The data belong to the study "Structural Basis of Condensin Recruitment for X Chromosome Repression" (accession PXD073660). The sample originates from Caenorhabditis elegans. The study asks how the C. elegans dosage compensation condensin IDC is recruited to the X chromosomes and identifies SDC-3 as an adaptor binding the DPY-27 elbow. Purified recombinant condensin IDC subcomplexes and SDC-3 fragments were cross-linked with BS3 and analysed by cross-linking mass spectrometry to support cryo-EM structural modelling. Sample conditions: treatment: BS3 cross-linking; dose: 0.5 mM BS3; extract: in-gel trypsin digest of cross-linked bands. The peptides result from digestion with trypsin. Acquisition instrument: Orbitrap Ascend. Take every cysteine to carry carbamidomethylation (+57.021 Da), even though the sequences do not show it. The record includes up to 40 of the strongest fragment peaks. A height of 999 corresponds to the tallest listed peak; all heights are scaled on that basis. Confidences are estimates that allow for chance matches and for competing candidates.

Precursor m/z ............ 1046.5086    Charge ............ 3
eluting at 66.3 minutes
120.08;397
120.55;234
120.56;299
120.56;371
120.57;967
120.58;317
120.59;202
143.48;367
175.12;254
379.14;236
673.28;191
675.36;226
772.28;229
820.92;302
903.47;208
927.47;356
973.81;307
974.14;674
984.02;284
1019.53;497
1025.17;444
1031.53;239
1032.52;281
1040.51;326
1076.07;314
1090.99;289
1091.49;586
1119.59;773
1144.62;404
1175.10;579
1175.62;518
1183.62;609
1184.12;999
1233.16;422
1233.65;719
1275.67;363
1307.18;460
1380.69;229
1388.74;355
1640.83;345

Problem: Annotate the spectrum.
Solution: 175.12: y1 +R, 675.36: y5, 903.47: y7 +DI, 1031.53: y8 +Q, 1144.62: y9 +L, 1275.67: y10 +M, 1388.74: y11 +L, 1640.83: y13 +HD, 820.92: y13++, 927.47: y15++ +NV, 984.02: y16++ +I, 1019.53: y17++ +A, 1076.07: y18++ +L, 1119.59: y19++ +S, 1183.62: y20++ +Q, 1233.16: y21++ +V, 973.81: y24+++ +CM(ox)M(ox), 379.14: b3 +AFC, 772.28: b6 +M(ox)M(ox)V, 1175.10: y20-NH3++, 1040.51: prec-H2O+++, 120.08: F immonium, 974.14: y24+++ 13C, 1184.12: y20++ 13C, 1233.65: y21++ 13C

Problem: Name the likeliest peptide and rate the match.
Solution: AFCM(ox)M(ox)VQSLAINVHDLMLQDITHVYR 0.99